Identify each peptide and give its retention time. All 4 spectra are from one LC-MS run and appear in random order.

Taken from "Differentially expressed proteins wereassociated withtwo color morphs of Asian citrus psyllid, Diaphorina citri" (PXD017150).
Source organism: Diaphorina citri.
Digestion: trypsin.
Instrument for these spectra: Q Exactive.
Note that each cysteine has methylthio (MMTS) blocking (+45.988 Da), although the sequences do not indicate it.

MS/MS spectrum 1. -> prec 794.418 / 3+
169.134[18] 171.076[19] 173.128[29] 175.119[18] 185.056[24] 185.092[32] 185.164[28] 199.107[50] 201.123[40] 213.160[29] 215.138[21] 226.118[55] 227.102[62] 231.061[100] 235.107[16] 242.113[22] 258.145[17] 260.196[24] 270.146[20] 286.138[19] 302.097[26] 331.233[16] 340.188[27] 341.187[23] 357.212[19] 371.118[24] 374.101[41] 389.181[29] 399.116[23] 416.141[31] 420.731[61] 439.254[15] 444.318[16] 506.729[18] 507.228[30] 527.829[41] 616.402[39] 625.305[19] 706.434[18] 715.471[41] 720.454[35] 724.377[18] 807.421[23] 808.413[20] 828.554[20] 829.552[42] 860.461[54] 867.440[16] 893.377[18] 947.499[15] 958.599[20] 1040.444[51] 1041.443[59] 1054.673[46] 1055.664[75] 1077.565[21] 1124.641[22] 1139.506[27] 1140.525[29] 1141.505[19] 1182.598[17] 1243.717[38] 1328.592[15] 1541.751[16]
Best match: N(+0.98)DANPATHAFVTSPELVTALAIK
Probability correct: 0.98
Annotation: b2 231.06; b10 isotope 1041.44; b10 1040.44; y7 715.47; y10(2+) 527.83; y6 616.40; b4 416.14; b11 1139.51; internal PEL 340.19; b3 302.10; y2 260.20; b4-NH3 399.12; internal PAT 270.15; y8 828.55; internal PATHAF 625.31; internal TSP 286.14; internal TALA 357.21; b9 893.38; y3 331.23; y4 444.32; internal PELV 439.25
Eluted at 68.6 min

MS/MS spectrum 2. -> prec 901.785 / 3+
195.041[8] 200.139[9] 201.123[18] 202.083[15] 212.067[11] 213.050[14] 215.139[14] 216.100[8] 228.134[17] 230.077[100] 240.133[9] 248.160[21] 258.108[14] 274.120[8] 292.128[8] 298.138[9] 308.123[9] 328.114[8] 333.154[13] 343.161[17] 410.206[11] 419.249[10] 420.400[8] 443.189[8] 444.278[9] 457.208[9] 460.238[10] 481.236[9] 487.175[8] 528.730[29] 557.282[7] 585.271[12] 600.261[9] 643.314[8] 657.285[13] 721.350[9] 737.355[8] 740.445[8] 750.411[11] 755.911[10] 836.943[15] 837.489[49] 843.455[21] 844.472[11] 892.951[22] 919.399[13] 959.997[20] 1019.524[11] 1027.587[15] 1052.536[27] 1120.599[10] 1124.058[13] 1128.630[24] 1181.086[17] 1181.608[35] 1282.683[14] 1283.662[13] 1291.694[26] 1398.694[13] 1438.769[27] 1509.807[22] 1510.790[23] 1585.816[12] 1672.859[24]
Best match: DNINE(+14.02)GQFVYAFYTAIVQRPDTK
Probability correct: 0.90
Annotation: b2 230.08; y12 1438.77; y18(2+) 1052.54; y11 1291.69; y10 1128.63; y14 1672.86; y13 1509.81; y7 843.46; y2 248.16; y16(2+) 960.00; b3 343.16; internal NI 228.13; y20(2+) 1181.09; y14(2+) 836.94; y9 1027.59; a2 202.08; internal NE(+14.02) 258.11; b2-NH3 213.05; internal GQF 333.15; y19(2+) 1124.06; b6 657.29; internal FVY 410.21; b2-H2O 212.07; y4 460.24; b5 600.26; b4 457.21; internal NI-CO 200.14; internal NE(+14.02)GQ 443.19
Eluted at 87.4 min

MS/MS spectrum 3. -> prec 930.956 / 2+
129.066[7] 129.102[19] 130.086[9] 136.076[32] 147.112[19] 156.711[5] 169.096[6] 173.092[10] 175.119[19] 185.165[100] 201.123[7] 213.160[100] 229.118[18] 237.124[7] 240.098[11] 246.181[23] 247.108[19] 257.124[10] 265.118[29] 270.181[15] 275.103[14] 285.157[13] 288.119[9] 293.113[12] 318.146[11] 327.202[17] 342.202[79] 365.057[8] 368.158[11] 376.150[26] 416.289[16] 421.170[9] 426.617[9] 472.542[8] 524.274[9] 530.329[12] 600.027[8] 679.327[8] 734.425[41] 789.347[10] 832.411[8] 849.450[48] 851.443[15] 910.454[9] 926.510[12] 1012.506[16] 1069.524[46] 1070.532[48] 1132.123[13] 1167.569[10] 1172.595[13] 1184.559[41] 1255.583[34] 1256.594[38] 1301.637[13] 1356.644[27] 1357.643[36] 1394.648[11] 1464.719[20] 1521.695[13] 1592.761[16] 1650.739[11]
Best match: IVEYTADGYN(+0.98)GFNAVVK
Probability correct: 0.99
Annotation: a2 185.17; b2 213.16; b3 342.20; y10 isotope 1070.53; y8 849.45; y10 1069.52; y11 1184.56; y7 734.43; y12 isotope 1256.59; y13 isotope 1357.64; y12 1255.58; Y immonium 136.08; internal YT 265.12; y13 1356.64; y2 246.18; y1-H2O 129.10; y1 147.11; internal YT-H2O 247.11; internal VE 229.12; y4 416.29; y9 1012.51; internal AVV 270.18; internal EY-H2O 275.10; internal NAV 285.16; internal EY 293.11; y5 530.33; internal TA 173.09; internal TAD 288.12; y1-NH3 130.09; y8-NH3 832.41; internal YT-CO 237.12; internal VE-CO 201.12
Eluted at 49.3 min

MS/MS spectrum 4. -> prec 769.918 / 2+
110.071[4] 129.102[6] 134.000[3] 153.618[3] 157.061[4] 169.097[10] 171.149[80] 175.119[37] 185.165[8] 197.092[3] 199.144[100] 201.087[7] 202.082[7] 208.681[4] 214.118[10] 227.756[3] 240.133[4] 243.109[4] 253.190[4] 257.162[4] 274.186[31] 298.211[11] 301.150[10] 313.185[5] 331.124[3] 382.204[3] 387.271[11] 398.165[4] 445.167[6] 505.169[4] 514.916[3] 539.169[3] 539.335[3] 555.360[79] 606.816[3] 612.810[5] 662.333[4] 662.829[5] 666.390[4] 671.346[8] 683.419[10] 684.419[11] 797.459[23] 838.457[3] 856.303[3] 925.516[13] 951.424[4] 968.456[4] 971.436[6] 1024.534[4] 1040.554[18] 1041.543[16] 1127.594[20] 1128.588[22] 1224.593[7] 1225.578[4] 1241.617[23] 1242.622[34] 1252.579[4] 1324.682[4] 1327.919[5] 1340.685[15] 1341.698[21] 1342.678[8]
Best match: VVVNSN(+0.98)QNQPAIVR
Probability correct: 0.99
Annotation: b2 199.14; a2 171.15; y5 555.36; y1 175.12; y11 isotope 1242.62; y2 274.19; y11 1241.62; y7 797.46; y10 isotope 1128.59; y12 isotope 1341.70; y10 1127.59; y9 1040.55; y12 1340.69; y8 925.52; b3 298.21; y3 387.27; internal PA 169.10; y6 683.42; internal VN 214.12; internal VNS 301.15; y11-NH3 1224.59; internal NS 202.08; internal NSN(+0.98)Q 445.17; y12-NH3(2+) isotope 662.83; internal VVN 313.19; y12-NH3(2+) 662.33; y6-NH3 666.39; internal QN 243.11; y2-NH3 257.16; internal SN(+0.98)Q 331.12
Eluted at 26.4 min